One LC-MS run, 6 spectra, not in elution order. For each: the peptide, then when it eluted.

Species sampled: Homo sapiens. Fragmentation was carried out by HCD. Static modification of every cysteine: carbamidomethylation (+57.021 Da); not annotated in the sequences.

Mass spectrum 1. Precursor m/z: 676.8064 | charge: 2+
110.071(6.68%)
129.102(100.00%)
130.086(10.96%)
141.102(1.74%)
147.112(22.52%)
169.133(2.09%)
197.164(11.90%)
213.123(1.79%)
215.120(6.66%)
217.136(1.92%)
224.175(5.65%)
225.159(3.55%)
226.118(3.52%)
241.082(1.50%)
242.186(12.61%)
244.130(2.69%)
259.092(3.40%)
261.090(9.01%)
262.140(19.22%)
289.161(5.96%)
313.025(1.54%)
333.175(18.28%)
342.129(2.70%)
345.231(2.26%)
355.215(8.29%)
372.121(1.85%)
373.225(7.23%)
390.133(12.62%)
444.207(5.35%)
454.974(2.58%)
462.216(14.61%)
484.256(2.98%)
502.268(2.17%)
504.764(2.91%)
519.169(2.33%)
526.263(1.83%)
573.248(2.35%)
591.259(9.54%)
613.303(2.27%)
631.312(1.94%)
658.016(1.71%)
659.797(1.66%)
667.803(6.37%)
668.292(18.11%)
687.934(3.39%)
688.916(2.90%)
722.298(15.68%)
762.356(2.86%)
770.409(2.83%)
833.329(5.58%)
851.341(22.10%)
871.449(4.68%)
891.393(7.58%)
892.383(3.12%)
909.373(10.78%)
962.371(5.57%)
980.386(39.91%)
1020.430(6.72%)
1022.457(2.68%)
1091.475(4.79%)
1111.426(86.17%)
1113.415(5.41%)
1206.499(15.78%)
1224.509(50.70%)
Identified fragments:
m/z 147.112: y1
m/z 262.140: y2
m/z 333.175: y3
m/z 462.216: y4
m/z 591.259: y5
m/z 722.298: y6
m/z 851.341: y7
m/z 980.386: y8
m/z 1111.426: y9
m/z 1224.509: y10
m/z 242.186: b2
m/z 373.225: b3
m/z 502.268: b4
m/z 631.312: b5
m/z 762.356: b6
m/z 891.393: b7
m/z 1020.430: b8
m/z 1091.475: b9
m/z 1206.499: b10
m/z 129.102: y1-18
m/z 130.086: y1-17
m/z 244.130: y2-18
m/z 444.207: y4-18
m/z 573.248: y5-18
m/z 833.329: y7-18
m/z 962.371: y8-18
m/z 224.175: b2-18
m/z 225.159: b2-17
m/z 355.215: b3-18
m/z 484.256: b4-18
m/z 613.303: b5-18
m/z 345.231: a3
m/z 667.803: prec-18(2+)
m/z 668.292: prec-17(2+)
m/z 241.082: int. EE-18
m/z 259.092: int. EE
m/z 261.090: int. ME
m/z 372.121: int. MEE-18
m/z 390.133: int. MEE
First choice: KLMEEMEEADK
Confidence in the match: 99%
RT: 24.4 min

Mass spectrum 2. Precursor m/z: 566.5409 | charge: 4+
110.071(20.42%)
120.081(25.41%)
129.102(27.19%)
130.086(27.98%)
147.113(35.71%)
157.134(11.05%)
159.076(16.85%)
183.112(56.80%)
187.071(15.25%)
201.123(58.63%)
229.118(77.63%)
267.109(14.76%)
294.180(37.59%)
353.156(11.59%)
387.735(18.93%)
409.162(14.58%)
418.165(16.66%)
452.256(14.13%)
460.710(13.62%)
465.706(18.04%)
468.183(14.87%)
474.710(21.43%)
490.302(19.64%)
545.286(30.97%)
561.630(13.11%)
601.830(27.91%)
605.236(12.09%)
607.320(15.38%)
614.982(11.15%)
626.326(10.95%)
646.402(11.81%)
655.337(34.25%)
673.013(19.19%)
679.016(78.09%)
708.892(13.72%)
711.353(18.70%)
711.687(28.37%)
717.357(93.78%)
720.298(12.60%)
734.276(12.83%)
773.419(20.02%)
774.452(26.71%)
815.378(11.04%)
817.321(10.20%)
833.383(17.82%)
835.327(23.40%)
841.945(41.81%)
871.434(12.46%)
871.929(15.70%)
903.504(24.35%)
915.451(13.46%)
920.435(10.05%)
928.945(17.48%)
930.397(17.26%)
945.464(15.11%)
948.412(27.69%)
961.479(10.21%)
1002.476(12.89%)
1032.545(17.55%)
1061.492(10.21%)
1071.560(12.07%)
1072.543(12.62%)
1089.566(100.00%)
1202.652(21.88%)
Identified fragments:
m/z 147.113: y1
m/z 294.180: y2
m/z 490.302: y4
m/z 646.402: y5
m/z 774.452: y6
m/z 387.735: y6(2+)
m/z 903.504: y7
m/z 452.256: y7(2+)
m/z 1032.545: y8
m/z 1089.566: y9
m/z 545.286: y9(2+)
m/z 1202.652: y10
m/z 601.830: y10(2+)
m/z 708.892: y12(2+)
m/z 773.419: y13(2+)
m/z 841.945: y14(2+)
m/z 561.630: y14(3+)
m/z 607.320: y15(3+)
m/z 626.326: y16(3+)
m/z 655.337: y17(3+)
m/z 679.016: y18(3+)
m/z 717.357: y19(3+)
m/z 229.118: b2
m/z 948.412: b9
m/z 474.710: b9(2+)
m/z 1061.492: b10
m/z 129.102: y1-18
m/z 130.086: y1-17
m/z 1071.560: y9-18
m/z 1072.543: y9-17
m/z 930.397: b9-18
m/z 465.706: b9-18(2+)
m/z 201.123: a2
m/z 159.076: int. AS
m/z 187.071: int. DA
m/z 267.109: int. HE
m/z 353.156: int. ASGH
m/z 110.071: imm(H)
m/z 120.081: imm(F)
First choice: LDASGHHETLIGEEQRPVFK
Confidence in the match: 99%
RT: 30.6 min

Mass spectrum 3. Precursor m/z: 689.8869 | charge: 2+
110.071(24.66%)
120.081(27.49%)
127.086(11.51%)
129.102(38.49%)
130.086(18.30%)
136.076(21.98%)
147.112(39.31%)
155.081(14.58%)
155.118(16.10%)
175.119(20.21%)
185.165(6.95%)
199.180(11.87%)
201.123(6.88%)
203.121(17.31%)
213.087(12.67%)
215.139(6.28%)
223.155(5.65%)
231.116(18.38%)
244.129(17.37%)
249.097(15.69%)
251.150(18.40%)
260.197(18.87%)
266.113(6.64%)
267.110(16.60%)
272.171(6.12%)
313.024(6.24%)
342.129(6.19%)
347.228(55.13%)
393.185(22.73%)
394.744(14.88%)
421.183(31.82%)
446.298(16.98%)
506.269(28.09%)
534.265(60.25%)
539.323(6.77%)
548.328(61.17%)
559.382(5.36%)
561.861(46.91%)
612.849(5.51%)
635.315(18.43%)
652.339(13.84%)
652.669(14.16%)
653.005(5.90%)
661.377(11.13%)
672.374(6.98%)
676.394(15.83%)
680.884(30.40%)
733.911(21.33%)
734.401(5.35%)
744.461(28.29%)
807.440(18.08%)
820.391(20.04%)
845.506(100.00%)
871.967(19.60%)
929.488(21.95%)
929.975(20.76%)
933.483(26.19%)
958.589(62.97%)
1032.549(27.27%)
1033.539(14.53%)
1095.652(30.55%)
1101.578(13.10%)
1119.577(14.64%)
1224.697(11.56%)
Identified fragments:
m/z 147.112: y1
m/z 260.197: y2
m/z 347.228: y3
m/z 446.298: y4
m/z 559.382: y5
m/z 744.461: y7
m/z 845.506: y8
m/z 958.589: y9
m/z 1095.652: y10
m/z 548.328: y10(2+)
m/z 1224.697: y11
m/z 612.849: y11(2+)
m/z 661.377: y12(2+)
m/z 155.081: b2
m/z 421.183: b4
m/z 534.265: b5
m/z 635.315: b6
m/z 820.391: b8
m/z 933.483: b9
m/z 1032.549: b10
m/z 1119.577: b11
m/z 129.102: y1-18
m/z 130.086: y1-17
m/z 539.323: y10-18(2+)
m/z 266.113: b3-18
m/z 1101.578: b11-18
m/z 127.086: a2
m/z 393.185: a4
m/z 506.269: a5
m/z 680.884: prec-18(2+)
m/z 201.123: int. SL
m/z 215.139: int. LT
m/z 223.155: int. HL-28
m/z 249.097: int. EH-18
m/z 251.150: int. HL
m/z 267.110: int. EH
m/z 110.071: imm(H)
First choice: GPEHLTGQLVSLK
Confidence in the match: 99%
RT: 43.3 min

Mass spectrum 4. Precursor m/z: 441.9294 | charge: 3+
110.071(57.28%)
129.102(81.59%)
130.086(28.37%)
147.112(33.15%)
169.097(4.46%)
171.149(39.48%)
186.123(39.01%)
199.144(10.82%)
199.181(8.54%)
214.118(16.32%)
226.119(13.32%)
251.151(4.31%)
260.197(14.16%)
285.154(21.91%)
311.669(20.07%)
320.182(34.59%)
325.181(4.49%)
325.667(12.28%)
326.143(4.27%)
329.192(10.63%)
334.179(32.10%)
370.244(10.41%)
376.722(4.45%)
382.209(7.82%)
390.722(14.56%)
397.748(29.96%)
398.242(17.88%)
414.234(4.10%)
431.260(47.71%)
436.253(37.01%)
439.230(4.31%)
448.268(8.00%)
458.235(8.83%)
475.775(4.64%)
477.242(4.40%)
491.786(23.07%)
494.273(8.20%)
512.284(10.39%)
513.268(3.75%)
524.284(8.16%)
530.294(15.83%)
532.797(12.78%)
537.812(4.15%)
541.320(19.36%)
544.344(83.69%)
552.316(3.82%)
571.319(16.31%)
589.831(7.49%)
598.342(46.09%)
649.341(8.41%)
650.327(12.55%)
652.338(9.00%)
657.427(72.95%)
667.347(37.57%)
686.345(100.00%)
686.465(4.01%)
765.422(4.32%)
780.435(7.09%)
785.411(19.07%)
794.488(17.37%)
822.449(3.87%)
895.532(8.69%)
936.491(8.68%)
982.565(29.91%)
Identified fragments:
m/z 147.112: y1
m/z 260.197: y2
m/z 431.260: y4
m/z 544.344: y5
m/z 657.427: y6
m/z 794.488: y7
m/z 397.748: y7(2+)
m/z 895.532: y8
m/z 448.268: y8(2+)
m/z 982.565: y9
m/z 491.786: y9(2+)
m/z 541.320: y10(2+)
m/z 598.342: y11(2+)
m/z 530.294: b5
m/z 667.347: b6
m/z 334.179: b6(2+)
m/z 780.435: b7
m/z 390.722: b7(2+)
m/z 475.775: b9(2+)
m/z 532.797: b10(2+)
m/z 129.102: y1-18
m/z 130.086: y1-17
m/z 414.234: y4-17
m/z 589.831: y11-17(2+)
m/z 226.119: b2-17
m/z 512.284: b5-18
m/z 513.268: b5-17
m/z 649.341: b6-18
m/z 650.327: b6-17
m/z 325.667: b6-17(2+)
m/z 382.209: b7-17(2+)
m/z 524.284: b10-17(2+)
m/z 436.253: prec-17(3+)
m/z 186.123: int. NV-28
m/z 214.118: int. NV
m/z 251.151: int. HL
m/z 285.154: int. IGN
m/z 326.143: int. STH
m/z 398.242: int. LIGN
m/z 439.230: int. STHL
m/z 110.071: imm(H)
First choice: KNVSTHLIGNIK
Confidence in the match: 99%
RT: 23.5 min

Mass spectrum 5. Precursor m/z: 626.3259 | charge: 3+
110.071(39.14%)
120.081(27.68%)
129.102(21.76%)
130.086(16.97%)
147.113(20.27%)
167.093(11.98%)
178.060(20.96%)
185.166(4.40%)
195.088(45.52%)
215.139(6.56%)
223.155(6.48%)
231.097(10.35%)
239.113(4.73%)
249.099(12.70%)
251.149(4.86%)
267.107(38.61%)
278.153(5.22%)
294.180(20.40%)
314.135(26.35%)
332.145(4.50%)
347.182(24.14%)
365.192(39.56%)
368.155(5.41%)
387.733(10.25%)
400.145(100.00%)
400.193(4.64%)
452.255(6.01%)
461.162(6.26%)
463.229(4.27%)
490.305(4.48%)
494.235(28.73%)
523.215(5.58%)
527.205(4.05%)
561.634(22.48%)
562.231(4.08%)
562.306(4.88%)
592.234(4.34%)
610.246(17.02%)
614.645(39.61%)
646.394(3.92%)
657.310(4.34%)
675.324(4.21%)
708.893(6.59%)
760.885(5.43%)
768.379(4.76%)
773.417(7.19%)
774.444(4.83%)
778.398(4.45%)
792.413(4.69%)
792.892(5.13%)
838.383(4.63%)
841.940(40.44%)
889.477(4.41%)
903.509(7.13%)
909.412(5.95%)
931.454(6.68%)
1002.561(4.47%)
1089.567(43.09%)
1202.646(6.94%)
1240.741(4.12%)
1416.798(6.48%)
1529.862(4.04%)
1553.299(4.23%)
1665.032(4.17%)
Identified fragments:
m/z 147.113: y1
m/z 294.180: y2
m/z 490.305: y4
m/z 646.394: y5
m/z 387.733: y6(2+)
m/z 903.509: y7
m/z 452.255: y7(2+)
m/z 1089.567: y9
m/z 1202.646: y10
m/z 1416.798: y12
m/z 708.893: y12(2+)
m/z 773.417: y13(2+)
m/z 841.940: y14(2+)
m/z 561.634: y14(3+)
m/z 195.088: b2
m/z 332.145: b3
m/z 231.097: b4(2+)
m/z 562.231: b5
m/z 675.324: b6
m/z 792.413: b14(2+)
m/z 129.102: y1-18
m/z 130.086: y1-17
m/z 314.135: b3-18
m/z 657.310: b6-18
m/z 167.093: a2
m/z 215.139: int. TL
m/z 239.113: int. HE-28
m/z 249.099: int. HE-18
m/z 267.107: int. HE
m/z 368.155: int. HET
m/z 110.071: imm(H)
m/z 120.081: imm(F)
First choice: GHHETLIGEEQRPVFK
Confidence in the match: 99%
RT: 30.5 min

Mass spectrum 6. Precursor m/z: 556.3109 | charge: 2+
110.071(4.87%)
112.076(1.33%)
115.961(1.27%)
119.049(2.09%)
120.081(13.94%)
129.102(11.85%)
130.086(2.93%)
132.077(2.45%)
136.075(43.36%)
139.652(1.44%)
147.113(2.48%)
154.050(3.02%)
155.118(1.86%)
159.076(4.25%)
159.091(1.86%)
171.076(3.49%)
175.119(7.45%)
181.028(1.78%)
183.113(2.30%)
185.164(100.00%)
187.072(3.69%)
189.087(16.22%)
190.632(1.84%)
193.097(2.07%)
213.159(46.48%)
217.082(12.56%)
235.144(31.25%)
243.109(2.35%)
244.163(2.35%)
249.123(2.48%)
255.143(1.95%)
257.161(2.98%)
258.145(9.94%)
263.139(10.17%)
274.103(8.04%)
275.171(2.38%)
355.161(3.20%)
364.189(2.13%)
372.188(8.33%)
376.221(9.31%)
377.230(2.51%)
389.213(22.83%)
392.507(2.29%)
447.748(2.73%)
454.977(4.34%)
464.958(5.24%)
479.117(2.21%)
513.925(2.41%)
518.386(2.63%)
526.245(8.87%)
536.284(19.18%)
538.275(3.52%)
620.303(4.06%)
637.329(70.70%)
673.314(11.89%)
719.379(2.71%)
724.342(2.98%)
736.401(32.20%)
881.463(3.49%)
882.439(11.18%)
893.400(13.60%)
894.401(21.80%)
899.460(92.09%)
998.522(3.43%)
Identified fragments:
m/z 147.113: y1
m/z 275.171: y2
m/z 389.213: y3
m/z 536.284: y4
m/z 637.329: y5
m/z 736.401: y6
m/z 899.460: y7
m/z 998.522: y8
m/z 213.159: b2
m/z 376.221: b3
m/z 129.102: y1-18
m/z 130.086: y1-17
m/z 257.161: y2-18
m/z 258.145: y2-17
m/z 372.188: y3-17
m/z 620.303: y5-17
m/z 882.439: y7-17
m/z 185.164: a2
m/z 235.144: int. VY-28
m/z 243.109: int. NQ
m/z 249.123: int. TF
m/z 263.139: int. VY
m/z 120.081: imm(F)
m/z 136.075: imm(Y)
First choice: LVYVTFNQK
Confidence in the match: 99%
RT: 33.0 min